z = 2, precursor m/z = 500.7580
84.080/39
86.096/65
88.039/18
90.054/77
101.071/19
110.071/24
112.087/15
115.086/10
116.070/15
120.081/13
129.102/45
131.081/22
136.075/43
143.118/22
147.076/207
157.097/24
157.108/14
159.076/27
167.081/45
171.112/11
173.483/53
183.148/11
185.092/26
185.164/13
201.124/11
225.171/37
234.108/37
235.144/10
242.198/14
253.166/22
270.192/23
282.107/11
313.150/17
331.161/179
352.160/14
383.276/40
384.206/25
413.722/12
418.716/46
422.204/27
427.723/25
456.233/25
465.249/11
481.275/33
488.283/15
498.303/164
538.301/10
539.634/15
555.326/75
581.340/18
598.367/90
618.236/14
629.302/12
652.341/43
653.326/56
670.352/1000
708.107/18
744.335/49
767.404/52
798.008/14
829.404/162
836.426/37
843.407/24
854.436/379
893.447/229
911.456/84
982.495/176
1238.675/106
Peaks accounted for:
86.10	immonium L/I
88.04	immonium D
90.05	y_1
112.09	immonium R-NH3
147.08	y_2
157.10	internal-PS-CO
167.08	internal-PS-H2O
185.09	internal-PS
234.11	y_3
242.20	a_2
253.17	b_2-NH3
270.19	b_2
313.15	y_4-H2O
331.16	y_4
383.28	b_3
384.21	b_7^2
418.72	b_8-H2O^2
427.72	b_8^2
456.23	b_9^2
481.28	b_4-NH3
498.30	b_4
538.30	b_5-NH3
555.33	b_5
618.24	y_7
652.34	b_6-H2O
653.33	b_6-NH3
670.35	b_6
767.40	b_7
836.43	b_8-H2O
854.44	b_8
893.45	b_9-H2O
911.46	b_9
Candidates, best first:
1. RILDGDPSGA 0.99
Theoretical neutral mass: 999.4985 Da
Share of listed intensity explained: 72%
Backbone bonds with an ion: 8 of 9
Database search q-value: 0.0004
Source protein: Protocadherin-16 (DCHS1, Q96JQ0)
Position in protein: 1788-1797
Measured neutral mass: 999.501 Da
Order not fixed by the main ion series: R1-I2

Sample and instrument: The specimen is from Homo sapiens. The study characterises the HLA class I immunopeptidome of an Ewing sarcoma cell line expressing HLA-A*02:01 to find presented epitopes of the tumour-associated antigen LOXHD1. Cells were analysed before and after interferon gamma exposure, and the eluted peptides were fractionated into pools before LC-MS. The sample: run type: fraction series; strain: SK-N-MC expressing HLA-A*02:01; material: cells; health: Ewing sarcoma; treatment: untreated; extract: HLA class I peptides (bb7.2 immunoprecipitation); fraction: 2. There was no protease digestion in this experiment. Which instrument? Orbitrap Fusion.